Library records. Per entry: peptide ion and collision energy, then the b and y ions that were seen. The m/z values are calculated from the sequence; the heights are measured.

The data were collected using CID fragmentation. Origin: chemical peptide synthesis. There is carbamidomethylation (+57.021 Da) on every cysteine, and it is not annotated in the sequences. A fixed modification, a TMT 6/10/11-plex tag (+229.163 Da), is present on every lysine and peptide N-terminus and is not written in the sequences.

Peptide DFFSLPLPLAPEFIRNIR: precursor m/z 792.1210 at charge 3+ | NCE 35
mz=279.677 | intensity=1.0 | assignment=y4^2
mz=288.203 | intensity=2.0 | assignment=y2
mz=345.197 | intensity=24.0 | assignment=b1
mz=402.246 | intensity=6.0 | assignment=y3
mz=409.753 | intensity=19.0 | assignment=y6^2
mz=474.275 | intensity=1.0 | assignment=y7^2
mz=492.266 | intensity=22.0 | assignment=b2
mz=522.801 | intensity=12.0 | assignment=y8^2
mz=558.347 | intensity=14.0 | assignment=y4
mz=614.862 | intensity=1.0 | assignment=y10^2
mz=639.334 | intensity=23.0 | assignment=b3
mz=663.388 | intensity=32.0 | assignment=y11^2
mz=671.431 | intensity=2.0 | assignment=y5
mz=719.930 | intensity=3.0 | assignment=y12^2
mz=726.366 | intensity=44.0 | assignment=b4
mz=768.456 | intensity=28.0 | assignment=y13^2
mz=818.500 | intensity=6.0 | assignment=y6
mz=824.998 | intensity=19.0 | assignment=y14^2
mz=839.450 | intensity=93.0 | assignment=b5
mz=868.515 | intensity=42.0 | assignment=y15^2
mz=936.503 | intensity=11.0 | assignment=b6
mz=942.049 | intensity=23.0 | assignment=y16^2
mz=947.542 | intensity=2.0 | assignment=y7
mz=987.059 | intensity=8.0 | assignment=b15^2
mz=1015.583 | intensity=100.0 | assignment=y17^2
mz=1044.595 | intensity=69.0 | assignment=y8
mz=1049.587 | intensity=63.0 | assignment=b7
mz=1100.622 | intensity=40.0 | assignment=b17^2
mz=1115.632 | intensity=8.0 | assignment=y9
mz=1228.716 | intensity=3.0 | assignment=y10
mz=1259.724 | intensity=5.0 | assignment=b9
mz=1325.769 | intensity=13.0 | assignment=y11
mz=1330.761 | intensity=7.0 | assignment=b10
mz=1535.906 | intensity=2.0 | assignment=y13
mz=1556.856 | intensity=2.0 | assignment=b12

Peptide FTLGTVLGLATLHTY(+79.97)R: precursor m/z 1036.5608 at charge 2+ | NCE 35
mz=377.239 | intensity=9.0 | assignment=b1
mz=418.149 | intensity=3.0 | assignment=y2
mz=478.286 | intensity=10.0 | assignment=b2
mz=519.196 | intensity=7.0 | assignment=y3
mz=527.758 | intensity=9.0 | assignment=y8^2
mz=556.268 | intensity=2.0 | assignment=y9^2
mz=591.370 | intensity=13.0 | assignment=b3
mz=612.810 | intensity=1.0 | assignment=y10^2
mz=648.392 | intensity=10.0 | assignment=b4
mz=656.255 | intensity=20.0 | assignment=y4
mz=662.345 | intensity=1.0 | assignment=y11^2
mz=712.869 | intensity=1.0 | assignment=y12^2
mz=741.379 | intensity=3.0 | assignment=y13^2
mz=749.440 | intensity=17.0 | assignment=b5
mz=769.339 | intensity=11.0 | assignment=y5
mz=777.466 | intensity=3.0 | assignment=b13^2
mz=797.921 | intensity=2.0 | assignment=y14^2
mz=827.990 | intensity=4.0 | assignment=b14^2
mz=848.508 | intensity=49.0 | assignment=b6
mz=870.387 | intensity=18.0 | assignment=y6
mz=941.424 | intensity=19.0 | assignment=y7
mz=949.505 | intensity=8.0 | assignment=b15^2
mz=961.592 | intensity=74.0 | assignment=b7
mz=1018.613 | intensity=100.0 | assignment=b8
mz=1054.508 | intensity=7.0 | assignment=y8
mz=1111.530 | intensity=33.0 | assignment=y9
mz=1131.698 | intensity=19.0 | assignment=b9
mz=1202.735 | intensity=17.0 | assignment=b10
mz=1224.614 | intensity=25.0 | assignment=y10
mz=1303.782 | intensity=9.0 | assignment=b11
mz=1323.682 | intensity=7.0 | assignment=y11
mz=1416.866 | intensity=4.0 | assignment=b12
mz=1424.730 | intensity=7.0 | assignment=y12
mz=1481.751 | intensity=14.0 | assignment=y13
mz=1553.925 | intensity=6.0 | assignment=b13
mz=1594.835 | intensity=6.0 | assignment=y14
mz=1654.973 | intensity=2.0 | assignment=b14
mz=1695.883 | intensity=7.0 | assignment=y15
mz=1898.003 | intensity=4.0 | assignment=b15

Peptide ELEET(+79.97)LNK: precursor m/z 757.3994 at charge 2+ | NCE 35
mz=359.213 | intensity=18.0 | assignment=b1
mz=376.276 | intensity=68.0 | assignment=y1
mz=457.233 | intensity=2.0 | assignment=y5^2
mz=472.297 | intensity=18.0 | assignment=b2
mz=490.319 | intensity=43.0 | assignment=y2
mz=578.297 | intensity=2.0 | assignment=y7^2
mz=601.339 | intensity=38.0 | assignment=b3
mz=603.403 | intensity=100.0 | assignment=y3
mz=730.382 | intensity=34.0 | assignment=b4
mz=784.417 | intensity=5.0 | assignment=y4
mz=911.396 | intensity=2.0 | assignment=b5
mz=913.459 | intensity=6.0 | assignment=y5
mz=1024.480 | intensity=9.0 | assignment=b6
mz=1042.502 | intensity=5.0 | assignment=y6
mz=1138.523 | intensity=12.0 | assignment=b7
mz=1155.586 | intensity=8.0 | assignment=y7

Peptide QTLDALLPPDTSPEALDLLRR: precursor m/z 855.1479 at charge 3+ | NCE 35
mz=279.198 | intensity=15.0 | assignment=y4^2
mz=331.220 | intensity=1.0 | assignment=y2
mz=358.229 | intensity=6.0 | assignment=b1
mz=393.253 | intensity=2.0 | assignment=y6^2
mz=428.772 | intensity=13.0 | assignment=y7^2
mz=459.276 | intensity=4.0 | assignment=b2
mz=541.819 | intensity=14.0 | assignment=y9^2
mz=557.388 | intensity=19.0 | assignment=y4
mz=572.361 | intensity=5.0 | assignment=b3
mz=585.336 | intensity=3.0 | assignment=y10^2
mz=635.859 | intensity=87.0 | assignment=y11^2
mz=672.415 | intensity=2.0 | assignment=y5
mz=687.387 | intensity=56.0 | assignment=b4
mz=693.373 | intensity=6.0 | assignment=y12^2
mz=741.899 | intensity=6.0 | assignment=y13^2
mz=758.425 | intensity=31.0 | assignment=b5
mz=790.426 | intensity=86.0 | assignment=y14^2
mz=846.968 | intensity=3.0 | assignment=y15^2
mz=871.509 | intensity=58.0 | assignment=b6
mz=903.510 | intensity=5.0 | assignment=y16^2
mz=939.028 | intensity=84.0 | assignment=y17^2
mz=984.593 | intensity=100.0 | assignment=b7
mz=985.579 | intensity=38.0 | assignment=y8
mz=996.542 | intensity=12.0 | assignment=y18^2
mz=1053.084 | intensity=6.0 | assignment=y19^2
mz=1081.646 | intensity=2.0 | assignment=b8
mz=1082.632 | intensity=5.0 | assignment=y9
mz=1103.608 | intensity=20.0 | assignment=y20^2
mz=1169.664 | intensity=1.0 | assignment=y10
mz=1195.162 | intensity=19.0 | assignment=b20^2
mz=1270.711 | intensity=4.0 | assignment=y11
mz=1293.725 | intensity=13.0 | assignment=b10
mz=1385.738 | intensity=1.0 | assignment=y12
mz=1482.791 | intensity=3.0 | assignment=y13
mz=1579.844 | intensity=6.0 | assignment=y14

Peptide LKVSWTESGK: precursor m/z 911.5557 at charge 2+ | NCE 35
mz=343.254 | intensity=10.0 | assignment=b1
mz=376.276 | intensity=17.0 | assignment=y1
mz=433.297 | intensity=25.0 | assignment=y2
mz=520.329 | intensity=79.0 | assignment=y3
mz=536.850 | intensity=2.0 | assignment=b5^2
mz=587.373 | intensity=2.0 | assignment=b6^2
mz=649.372 | intensity=25.0 | assignment=y4
mz=651.895 | intensity=11.0 | assignment=b7^2
mz=695.411 | intensity=4.0 | assignment=b8^2
mz=700.512 | intensity=89.0 | assignment=b2
mz=723.922 | intensity=5.0 | assignment=b9^2
mz=740.432 | intensity=35.0 | assignment=y9^2
mz=750.419 | intensity=51.0 | assignment=y5
mz=799.581 | intensity=67.0 | assignment=b3
mz=886.613 | intensity=29.0 | assignment=b4
mz=936.499 | intensity=36.0 | assignment=y6
mz=1023.531 | intensity=100.0 | assignment=y7
mz=1072.692 | intensity=20.0 | assignment=b5
mz=1122.599 | intensity=60.0 | assignment=y8
mz=1173.740 | intensity=18.0 | assignment=b6
mz=1302.782 | intensity=72.0 | assignment=b7
mz=1389.814 | intensity=20.0 | assignment=b8
mz=1446.836 | intensity=13.0 | assignment=b9
mz=1479.857 | intensity=30.0 | assignment=y9

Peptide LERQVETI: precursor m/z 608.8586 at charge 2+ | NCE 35
mz=233.150 | intensity=6.0 | assignment=y2
mz=343.254 | intensity=7.0 | assignment=b1
mz=362.192 | intensity=1.0 | assignment=y3
mz=378.732 | intensity=12.0 | assignment=b4^2
mz=428.266 | intensity=14.0 | assignment=b5^2
mz=437.735 | intensity=2.0 | assignment=y7^2
mz=472.297 | intensity=18.0 | assignment=b2
mz=492.787 | intensity=100.0 | assignment=b6^2
mz=543.311 | intensity=55.0 | assignment=b7^2
mz=589.319 | intensity=1.0 | assignment=y5
mz=628.398 | intensity=9.0 | assignment=b3
mz=745.420 | intensity=17.0 | assignment=y6
mz=756.457 | intensity=2.0 | assignment=b4
mz=855.525 | intensity=6.0 | assignment=b5
mz=874.463 | intensity=10.0 | assignment=y7
mz=984.568 | intensity=11.0 | assignment=b6
mz=1085.615 | intensity=2.0 | assignment=b7

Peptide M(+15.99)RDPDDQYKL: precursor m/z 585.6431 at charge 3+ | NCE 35
mz=324.670 | intensity=24.0 | assignment=b3^2
mz=430.710 | intensity=33.0 | assignment=b5^2
mz=448.258 | intensity=6.0 | assignment=y5^2
mz=488.224 | intensity=100.0 | assignment=b6^2
mz=489.360 | intensity=66.0 | assignment=y2
mz=533.307 | intensity=2.0 | assignment=b2
mz=552.253 | intensity=8.0 | assignment=b7^2
mz=554.298 | intensity=5.0 | assignment=y7^2
mz=633.785 | intensity=2.0 | assignment=b8^2
mz=648.334 | intensity=1.0 | assignment=b3
mz=652.423 | intensity=8.0 | assignment=y3
mz=689.862 | intensity=3.0 | assignment=y9^2
mz=780.482 | intensity=82.0 | assignment=y4
mz=860.413 | intensity=1.0 | assignment=b5
mz=895.509 | intensity=26.0 | assignment=y5
mz=1107.588 | intensity=16.0 | assignment=y7

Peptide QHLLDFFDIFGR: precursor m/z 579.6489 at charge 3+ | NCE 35
mz=232.140 | intensity=3.0 | assignment=y2
mz=248.147 | intensity=8.0 | assignment=b2^2
mz=304.690 | intensity=39.0 | assignment=b3^2
mz=358.229 | intensity=5.0 | assignment=b1
mz=361.232 | intensity=27.0 | assignment=b4^2
mz=377.698 | intensity=1.0 | assignment=y6^2
mz=379.209 | intensity=15.0 | assignment=y3
mz=418.745 | intensity=100.0 | assignment=b5^2
mz=451.232 | intensity=3.0 | assignment=y7^2
mz=492.293 | intensity=68.0 | assignment=y4
mz=495.288 | intensity=54.0 | assignment=b2
mz=565.813 | intensity=21.0 | assignment=b7^2
mz=607.320 | intensity=42.0 | assignment=y5
mz=608.372 | intensity=23.0 | assignment=b3
mz=621.830 | intensity=3.0 | assignment=y10^2
mz=623.327 | intensity=33.0 | assignment=b8^2
mz=679.869 | intensity=8.0 | assignment=b9^2
mz=721.456 | intensity=3.0 | assignment=b4
mz=753.403 | intensity=5.0 | assignment=b10^2
mz=754.388 | intensity=39.0 | assignment=y6
mz=781.914 | intensity=2.0 | assignment=b11^2
mz=836.483 | intensity=7.0 | assignment=b5
mz=901.457 | intensity=24.0 | assignment=y7
mz=983.551 | intensity=3.0 | assignment=b6
mz=1016.484 | intensity=39.0 | assignment=y8
mz=1129.568 | intensity=14.0 | assignment=y9
mz=1130.620 | intensity=5.0 | assignment=b7

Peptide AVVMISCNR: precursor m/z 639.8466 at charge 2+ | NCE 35
mz=289.162 | intensity=3.8 | assignment=y2
mz=301.207 | intensity=36.5 | assignment=b1
mz=325.158 | intensity=4.8 | assignment=y5^2
mz=400.276 | intensity=34.6 | assignment=b2
mz=440.212 | intensity=1.9 | assignment=y7^2
mz=449.193 | intensity=8.7 | assignment=y3
mz=489.747 | intensity=4.8 | assignment=y8^2
mz=499.344 | intensity=36.5 | assignment=b3
mz=536.225 | intensity=20.2 | assignment=y4
mz=630.385 | intensity=100.0 | assignment=b4
mz=649.309 | intensity=11.5 | assignment=y5
mz=743.469 | intensity=40.4 | assignment=b5
mz=780.349 | intensity=42.3 | assignment=y6
mz=830.501 | intensity=18.3 | assignment=b6
mz=879.418 | intensity=68.3 | assignment=y7
mz=978.486 | intensity=38.5 | assignment=y8
mz=990.531 | intensity=7.7 | assignment=b7
mz=1104.574 | intensity=11.5 | assignment=b8

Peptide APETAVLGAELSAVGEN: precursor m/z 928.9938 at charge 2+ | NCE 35
mz=301.207 | intensity=10.3 | assignment=b1
mz=319.125 | intensity=2.6 | assignment=y3
mz=418.193 | intensity=15.4 | assignment=y4
mz=489.230 | intensity=10.3 | assignment=y5
mz=527.303 | intensity=5.1 | assignment=b3
mz=576.262 | intensity=18.0 | assignment=y6
mz=628.350 | intensity=7.7 | assignment=b4
mz=689.346 | intensity=20.5 | assignment=y7
mz=699.387 | intensity=15.4 | assignment=b5
mz=798.456 | intensity=100.0 | assignment=b6
mz=818.389 | intensity=46.2 | assignment=y8
mz=889.426 | intensity=7.7 | assignment=y9
mz=911.540 | intensity=64.1 | assignment=b7
mz=946.448 | intensity=28.2 | assignment=y10
mz=968.561 | intensity=12.8 | assignment=b8
mz=1039.599 | intensity=74.4 | assignment=b9
mz=1059.532 | intensity=35.9 | assignment=y11
mz=1158.600 | intensity=10.3 | assignment=y12
mz=1168.641 | intensity=38.5 | assignment=b10
mz=1281.725 | intensity=33.3 | assignment=b11
mz=1330.685 | intensity=2.6 | assignment=y14
mz=1368.757 | intensity=15.4 | assignment=b12
mz=1439.794 | intensity=23.1 | assignment=b13
mz=1538.863 | intensity=15.4 | assignment=b14
mz=1556.780 | intensity=20.5 | assignment=y16
mz=1595.884 | intensity=5.1 | assignment=b15

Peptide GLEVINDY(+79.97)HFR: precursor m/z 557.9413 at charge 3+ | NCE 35
mz=175.119 | intensity=6.0 | assignment=y1
mz=230.127 | intensity=22.0 | assignment=y3^2
mz=287.192 | intensity=3.0 | assignment=b1
mz=322.187 | intensity=21.0 | assignment=y2
mz=351.642 | intensity=15.0 | assignment=y4^2
mz=400.276 | intensity=7.0 | assignment=b2
mz=409.155 | intensity=19.0 | assignment=y5^2
mz=459.246 | intensity=24.0 | assignment=y3
mz=466.177 | intensity=76.0 | assignment=y6^2
mz=522.719 | intensity=34.0 | assignment=y7^2
mz=529.318 | intensity=74.0 | assignment=b3
mz=572.253 | intensity=6.0 | assignment=y8^2
mz=628.387 | intensity=100.0 | assignment=b4
mz=636.774 | intensity=1.0 | assignment=y9^2
mz=675.818 | intensity=18.0 | assignment=b9^2
mz=693.316 | intensity=2.0 | assignment=y10^2
mz=702.276 | intensity=17.0 | assignment=y4
mz=741.471 | intensity=45.0 | assignment=b5
mz=749.352 | intensity=16.0 | assignment=b10^2
mz=817.303 | intensity=25.0 | assignment=y5
mz=855.514 | intensity=7.0 | assignment=b6
mz=931.346 | intensity=43.0 | assignment=y6
mz=970.541 | intensity=10.0 | assignment=b7
mz=1044.430 | intensity=3.0 | assignment=y7
mz=1213.570 | intensity=3.0 | assignment=b8